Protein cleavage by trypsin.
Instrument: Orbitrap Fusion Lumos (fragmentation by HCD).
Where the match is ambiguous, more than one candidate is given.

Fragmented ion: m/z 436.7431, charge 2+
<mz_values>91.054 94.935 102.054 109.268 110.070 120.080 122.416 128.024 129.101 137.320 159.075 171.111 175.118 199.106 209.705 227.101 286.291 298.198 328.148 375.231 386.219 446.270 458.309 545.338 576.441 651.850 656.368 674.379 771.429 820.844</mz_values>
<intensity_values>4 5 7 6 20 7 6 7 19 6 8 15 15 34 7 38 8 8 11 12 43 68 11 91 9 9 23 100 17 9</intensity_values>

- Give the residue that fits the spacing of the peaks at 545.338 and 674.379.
  Between the peaks lies a gap of 129.041, matching glutamate (E), for which the residue mass is 129.043.

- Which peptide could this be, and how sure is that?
  TPEVALSR
Conf.: 99%
Next best: none found

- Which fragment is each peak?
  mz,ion
102.054,imm E
171.111,a2
175.118,y1
199.106,b2
227.101,internal-PE
328.148,b3
375.231,y3
386.219,y7^2
446.270,y4
545.338,y5
656.368,y6-H2O
674.379,y6
771.429,y7

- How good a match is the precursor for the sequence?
  Calculated m/z: 436.7454; error: -5.4 ppm.